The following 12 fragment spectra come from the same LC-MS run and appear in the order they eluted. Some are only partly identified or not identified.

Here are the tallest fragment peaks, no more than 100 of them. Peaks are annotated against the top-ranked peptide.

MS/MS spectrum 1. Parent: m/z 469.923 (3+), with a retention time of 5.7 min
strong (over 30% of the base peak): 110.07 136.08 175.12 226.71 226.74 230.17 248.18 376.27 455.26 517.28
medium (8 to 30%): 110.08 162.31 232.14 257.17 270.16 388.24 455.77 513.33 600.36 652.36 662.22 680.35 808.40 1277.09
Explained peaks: y1 376.27, y2 513.33, y2++ 257.17, y3 600.36, b2 388.24, b3 517.28, b4 680.35, b5 808.40, a4 652.36, H immonium 110.07, Y immonium 136.08, cleaved tag 230.17
Proposed sequence: [+229.1629]-ASEYQSHK[+229.1629] - 95%

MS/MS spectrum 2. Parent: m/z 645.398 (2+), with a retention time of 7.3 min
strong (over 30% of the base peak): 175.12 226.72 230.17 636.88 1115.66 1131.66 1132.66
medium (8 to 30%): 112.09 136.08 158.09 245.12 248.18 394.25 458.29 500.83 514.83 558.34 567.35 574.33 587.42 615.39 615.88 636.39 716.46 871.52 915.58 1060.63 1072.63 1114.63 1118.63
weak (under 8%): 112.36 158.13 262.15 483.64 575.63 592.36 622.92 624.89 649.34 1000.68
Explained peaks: y1 175.12, y2 262.15, y6 574.33, b1 587.42, b2 716.46, b5 915.58, b5++ 458.29, b6++ 514.83, b7 1115.66, b7++ 558.34, y1-NH3 158.09, y2-NH3 245.12, parent-H2O++ 636.39, parent-NH3++ 636.88, R-NH3 immonium 112.09, cleaved tag 230.17
Proposed sequence: [+229.1629]-K[+229.1629]EAAGISR - 85%

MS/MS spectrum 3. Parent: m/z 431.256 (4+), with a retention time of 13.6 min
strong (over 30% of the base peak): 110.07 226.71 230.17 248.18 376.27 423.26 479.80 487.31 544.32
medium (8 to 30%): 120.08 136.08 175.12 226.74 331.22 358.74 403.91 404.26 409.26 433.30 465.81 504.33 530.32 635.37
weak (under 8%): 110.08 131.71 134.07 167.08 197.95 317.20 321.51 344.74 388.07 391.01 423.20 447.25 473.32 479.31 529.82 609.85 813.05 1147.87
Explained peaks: y1 376.27, y2 504.33, y3 635.37, b2++ 358.74, b3++ 423.26, b4++ 479.80, b5++ 544.32, b6++ 609.85, y2-NH3 487.31, a1 331.22, cleaved tag 230.17
Proposed sequence: [+229.1629]-EK[+229.1629]EIEMQK[+229.1629] - 95%

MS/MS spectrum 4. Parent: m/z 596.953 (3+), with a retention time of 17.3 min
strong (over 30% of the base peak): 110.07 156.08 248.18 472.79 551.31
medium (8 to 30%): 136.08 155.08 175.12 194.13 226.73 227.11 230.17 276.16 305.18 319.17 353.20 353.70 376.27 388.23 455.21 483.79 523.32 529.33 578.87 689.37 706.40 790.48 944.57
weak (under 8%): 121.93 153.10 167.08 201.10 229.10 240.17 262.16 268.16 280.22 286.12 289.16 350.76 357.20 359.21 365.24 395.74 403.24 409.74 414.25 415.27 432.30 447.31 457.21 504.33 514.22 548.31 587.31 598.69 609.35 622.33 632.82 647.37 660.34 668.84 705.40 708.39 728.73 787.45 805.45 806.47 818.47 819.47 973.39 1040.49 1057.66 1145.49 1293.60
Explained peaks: no ion series assigned
Proposed sequence: unidentified

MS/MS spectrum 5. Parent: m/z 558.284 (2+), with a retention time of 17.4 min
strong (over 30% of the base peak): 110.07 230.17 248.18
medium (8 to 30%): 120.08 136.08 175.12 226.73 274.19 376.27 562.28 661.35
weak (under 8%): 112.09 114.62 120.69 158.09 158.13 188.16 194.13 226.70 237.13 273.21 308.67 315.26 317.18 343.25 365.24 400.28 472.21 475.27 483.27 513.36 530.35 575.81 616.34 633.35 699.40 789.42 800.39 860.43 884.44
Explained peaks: no ion series assigned
Proposed sequence: unknown

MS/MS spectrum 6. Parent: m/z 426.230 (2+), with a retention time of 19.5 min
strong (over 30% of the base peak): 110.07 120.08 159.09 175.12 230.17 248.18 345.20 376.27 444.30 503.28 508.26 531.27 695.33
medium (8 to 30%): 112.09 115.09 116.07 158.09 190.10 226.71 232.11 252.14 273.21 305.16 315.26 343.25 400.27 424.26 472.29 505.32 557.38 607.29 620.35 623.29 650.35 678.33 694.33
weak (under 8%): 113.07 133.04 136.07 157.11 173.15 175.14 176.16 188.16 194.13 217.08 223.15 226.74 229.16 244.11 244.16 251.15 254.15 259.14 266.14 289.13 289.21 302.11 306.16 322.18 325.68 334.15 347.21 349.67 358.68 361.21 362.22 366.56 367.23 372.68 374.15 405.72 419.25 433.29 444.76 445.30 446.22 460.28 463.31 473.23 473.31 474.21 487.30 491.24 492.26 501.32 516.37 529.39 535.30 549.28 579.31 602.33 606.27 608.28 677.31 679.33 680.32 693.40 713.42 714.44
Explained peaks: no ion series assigned
Proposed sequence: none found

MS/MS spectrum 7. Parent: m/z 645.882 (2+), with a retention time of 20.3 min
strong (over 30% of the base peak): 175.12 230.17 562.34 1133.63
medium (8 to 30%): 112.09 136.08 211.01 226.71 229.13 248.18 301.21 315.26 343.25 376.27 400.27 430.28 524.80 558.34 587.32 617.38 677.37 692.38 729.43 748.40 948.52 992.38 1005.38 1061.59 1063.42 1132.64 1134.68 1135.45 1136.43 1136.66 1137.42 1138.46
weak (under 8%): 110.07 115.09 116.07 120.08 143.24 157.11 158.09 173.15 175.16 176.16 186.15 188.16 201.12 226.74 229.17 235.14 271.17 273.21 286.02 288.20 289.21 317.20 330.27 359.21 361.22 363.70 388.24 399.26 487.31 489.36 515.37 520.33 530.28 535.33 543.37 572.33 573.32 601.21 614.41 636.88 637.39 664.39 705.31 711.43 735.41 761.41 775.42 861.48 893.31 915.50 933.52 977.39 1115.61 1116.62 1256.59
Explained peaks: y1 376.27, y3 562.34, y4 677.37, y5 748.40, y6 861.48, y7 948.52, b1 343.25, b2 430.28, b3 543.37, b4 614.41, b5 729.43, b7 915.50, y2-H2O 487.31, b5-H2O 711.43, a1 315.26, a3 515.37, parent-H2O++ 636.88, cleaved tag 230.17
Proposed sequence: [+229.1629]-LSLADGEK[+229.1629] - 90%

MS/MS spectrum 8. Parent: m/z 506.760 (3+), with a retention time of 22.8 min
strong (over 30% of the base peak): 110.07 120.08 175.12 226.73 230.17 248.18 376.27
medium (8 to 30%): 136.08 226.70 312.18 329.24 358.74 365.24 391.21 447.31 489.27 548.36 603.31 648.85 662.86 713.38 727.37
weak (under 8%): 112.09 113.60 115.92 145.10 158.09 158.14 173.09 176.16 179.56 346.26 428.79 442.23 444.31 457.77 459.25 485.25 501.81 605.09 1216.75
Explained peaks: no ion series assigned
Proposed sequence: none found

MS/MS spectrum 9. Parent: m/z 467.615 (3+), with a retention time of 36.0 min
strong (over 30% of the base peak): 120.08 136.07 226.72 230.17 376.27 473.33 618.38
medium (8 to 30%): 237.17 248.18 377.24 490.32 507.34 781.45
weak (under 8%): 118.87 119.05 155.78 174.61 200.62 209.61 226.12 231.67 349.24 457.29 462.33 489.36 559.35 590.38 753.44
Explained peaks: y1 376.27, y2 473.33, y2++ 237.17, b1 377.24, b2 490.32, b3 618.38, b4 781.45, a1 349.24, a2 462.33, a3 590.38, a4 753.44, F immonium 120.08, Y immonium 136.07, cleaved tag 230.17
Proposed sequence: [+229.1629]-FIQYFPK[+229.1629] - 95%

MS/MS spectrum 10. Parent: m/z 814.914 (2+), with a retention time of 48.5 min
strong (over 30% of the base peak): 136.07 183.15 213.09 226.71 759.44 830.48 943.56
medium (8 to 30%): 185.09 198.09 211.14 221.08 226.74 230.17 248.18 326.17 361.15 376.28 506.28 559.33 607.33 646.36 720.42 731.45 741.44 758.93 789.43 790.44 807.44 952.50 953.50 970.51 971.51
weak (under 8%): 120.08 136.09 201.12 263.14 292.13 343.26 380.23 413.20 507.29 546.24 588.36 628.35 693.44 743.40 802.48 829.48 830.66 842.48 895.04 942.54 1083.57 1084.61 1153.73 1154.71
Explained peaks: y1 376.28, y4 743.40, y5 830.48, y7 1083.57, b5 546.24, cleaved tag 230.17
Proposed sequence: [+42.0106]-SPAM[+15.9949]TPRSETHK[+229.1629] - 50%

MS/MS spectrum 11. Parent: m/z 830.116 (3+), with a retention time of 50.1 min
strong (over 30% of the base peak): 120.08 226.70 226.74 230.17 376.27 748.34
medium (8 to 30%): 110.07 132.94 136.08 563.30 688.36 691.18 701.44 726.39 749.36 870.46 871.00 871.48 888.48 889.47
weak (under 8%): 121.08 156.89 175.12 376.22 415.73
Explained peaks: no ion series assigned
Proposed sequence: unassigned

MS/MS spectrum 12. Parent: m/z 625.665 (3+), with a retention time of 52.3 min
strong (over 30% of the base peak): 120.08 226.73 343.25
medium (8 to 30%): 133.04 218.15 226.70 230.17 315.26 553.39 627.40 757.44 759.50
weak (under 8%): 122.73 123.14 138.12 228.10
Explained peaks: no ion series assigned
Proposed sequence: unknown

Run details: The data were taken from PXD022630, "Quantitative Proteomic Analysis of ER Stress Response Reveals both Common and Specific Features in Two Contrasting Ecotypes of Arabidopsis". Origin (species): Arabidopsis thaliana. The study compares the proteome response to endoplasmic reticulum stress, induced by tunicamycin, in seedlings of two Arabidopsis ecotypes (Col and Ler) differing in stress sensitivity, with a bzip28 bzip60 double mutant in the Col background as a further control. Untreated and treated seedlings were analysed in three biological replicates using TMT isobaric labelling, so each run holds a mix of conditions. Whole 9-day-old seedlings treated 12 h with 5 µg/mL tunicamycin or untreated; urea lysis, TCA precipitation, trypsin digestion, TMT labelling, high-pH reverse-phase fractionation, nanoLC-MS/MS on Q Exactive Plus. Sample details: material: whole seedlings. Protein cleavage by trypsin. Peptides were fragmented with HCD.